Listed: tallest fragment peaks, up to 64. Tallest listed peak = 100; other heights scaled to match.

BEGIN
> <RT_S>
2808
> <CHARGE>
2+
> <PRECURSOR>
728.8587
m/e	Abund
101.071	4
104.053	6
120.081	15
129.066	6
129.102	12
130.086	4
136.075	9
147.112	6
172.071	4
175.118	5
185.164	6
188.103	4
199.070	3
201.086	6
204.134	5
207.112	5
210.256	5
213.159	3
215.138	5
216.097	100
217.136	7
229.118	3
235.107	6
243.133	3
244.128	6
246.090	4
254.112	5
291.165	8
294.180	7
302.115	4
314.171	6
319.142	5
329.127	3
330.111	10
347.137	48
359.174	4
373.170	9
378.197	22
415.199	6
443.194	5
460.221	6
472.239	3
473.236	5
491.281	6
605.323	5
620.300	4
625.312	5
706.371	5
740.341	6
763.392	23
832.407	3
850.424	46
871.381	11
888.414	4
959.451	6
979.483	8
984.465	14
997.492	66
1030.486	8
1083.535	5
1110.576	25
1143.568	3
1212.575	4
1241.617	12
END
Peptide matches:
1) TNMLFSGTNISSGK (99%)
Mods: none
Formula: C61H101N17O22S
Precursor error: +0.0 ppm
Intensity explained: 72%
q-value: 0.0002
Peak labels: 104.053: imm M; 120.081: imm F; 129.102: y1-H2O; 130.086: y1-NH3; 147.112: y1; 188.103: a2; 199.070: b2-NH3; 204.134: y2; 207.112: FS-CO internal; 216.097: b2; 235.107: FS internal; 246.090: NM internal; 291.165: y3; 319.142: a3; 329.127: b3-H2O; 330.111: b3-NH3; 347.137: b3; 359.174: NML internal; 378.197: y4; 443.194: b4-NH3; 460.221: b4; 491.281: y5; 605.323: y6; 706.371: y7; 763.392: y8; 832.407: y9-H2O; 850.424: y9; 979.483: y10-H2O; 997.492: y10; 1110.576: y11; 1241.617: y12

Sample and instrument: The sample derives from Actinia fragacea. Proteolysis: trypsin. Measurements were performed with Q Exactive HF as the instrument.